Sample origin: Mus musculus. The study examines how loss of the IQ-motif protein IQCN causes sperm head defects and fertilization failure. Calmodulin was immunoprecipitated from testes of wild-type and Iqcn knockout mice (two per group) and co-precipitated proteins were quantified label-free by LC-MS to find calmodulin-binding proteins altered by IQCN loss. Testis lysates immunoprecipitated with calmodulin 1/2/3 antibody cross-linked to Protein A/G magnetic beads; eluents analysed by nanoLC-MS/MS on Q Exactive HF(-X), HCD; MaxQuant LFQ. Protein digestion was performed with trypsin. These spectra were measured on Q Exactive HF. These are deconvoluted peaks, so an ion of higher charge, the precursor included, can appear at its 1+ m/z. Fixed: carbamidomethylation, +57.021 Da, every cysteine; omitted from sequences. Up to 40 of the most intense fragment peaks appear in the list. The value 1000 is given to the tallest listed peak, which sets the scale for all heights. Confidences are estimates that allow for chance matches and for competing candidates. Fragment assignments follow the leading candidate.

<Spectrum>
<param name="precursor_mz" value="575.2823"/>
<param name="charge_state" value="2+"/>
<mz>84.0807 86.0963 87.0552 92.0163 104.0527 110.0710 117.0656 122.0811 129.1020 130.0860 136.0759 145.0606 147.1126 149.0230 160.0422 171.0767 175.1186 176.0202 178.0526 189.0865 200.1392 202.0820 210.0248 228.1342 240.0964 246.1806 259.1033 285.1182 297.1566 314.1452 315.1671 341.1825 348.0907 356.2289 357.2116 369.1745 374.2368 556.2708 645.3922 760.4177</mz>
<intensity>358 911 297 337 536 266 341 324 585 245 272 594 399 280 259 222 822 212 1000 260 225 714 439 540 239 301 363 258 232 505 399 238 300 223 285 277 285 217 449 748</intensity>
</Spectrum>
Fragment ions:
- y_1, 147.1126
- y_2, 246.1806
- y_3, 374.2368
- y_6, 645.3922
- y_7, 760.4177
- b_2, 145.0606
- b_3, 202.0820
- b_4, 259.1033
- y_1-H2O, 129.1020
- y_1-NH3, 130.0860
- y_3-H2O, 356.2289
- y_3-NH3, 357.2116
- a_2, 117.0656
- Imm-K-NH3, 84.0807
- Imm-M, 104.0527
Match: SGGGMDATVQVK
Reliability: very strong
Modifications: none | Chemical formula: C46H80N14O18S | Error: +0.4 ppm | Peptide ends: one end was not made by the enzyme | Order not fixed by the main ion series: S1-G2, A7-V9